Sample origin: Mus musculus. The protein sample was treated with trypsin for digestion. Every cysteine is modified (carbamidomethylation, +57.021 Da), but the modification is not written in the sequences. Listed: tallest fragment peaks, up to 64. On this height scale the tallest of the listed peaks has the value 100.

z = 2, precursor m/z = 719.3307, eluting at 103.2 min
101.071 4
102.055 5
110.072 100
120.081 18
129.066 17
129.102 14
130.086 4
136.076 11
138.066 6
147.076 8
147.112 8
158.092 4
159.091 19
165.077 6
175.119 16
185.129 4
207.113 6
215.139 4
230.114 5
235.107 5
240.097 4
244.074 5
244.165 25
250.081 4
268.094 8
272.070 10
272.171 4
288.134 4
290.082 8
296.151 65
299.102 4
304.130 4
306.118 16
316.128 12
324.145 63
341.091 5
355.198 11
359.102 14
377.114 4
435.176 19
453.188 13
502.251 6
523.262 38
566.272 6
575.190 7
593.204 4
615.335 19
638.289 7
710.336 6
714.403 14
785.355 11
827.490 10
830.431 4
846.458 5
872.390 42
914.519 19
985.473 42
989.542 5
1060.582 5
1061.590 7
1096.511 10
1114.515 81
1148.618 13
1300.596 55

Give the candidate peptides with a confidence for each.
- HWEISFDSNFR, 99%

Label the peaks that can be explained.
- 110.072: imm(H)
- 1114.515: y9
- 296.151: a2
- 324.145: b2
- 1300.596: y10
- 985.473: y8
- 872.390: y7
- 523.262: y4
- 435.176: b3-H2O
- 159.091: imm(W)
- 120.081: imm(F)
- 175.119: y1
- 453.188: b3
- 316.128: int(WE)
- 785.355: y6
- 1096.511: y9-H2O
- 638.289: y5
- 207.113: int(SF-CO)
- 566.272: b4
- 235.107: int(SF)
- 102.055: imm(E)
- 288.134: int(WE-CO)
- 158.092: y1-NH3
Likely co-fragmented peptide: ECSFSLVLEEPK/2 at m/z 719.35, with y1 147.112, y2 244.165, b2 290.082, b3 377.114, y4 502.251, y5 615.335, y6 714.403, y7 827.490, y8 914.519, y9 1061.590, y10 1148.618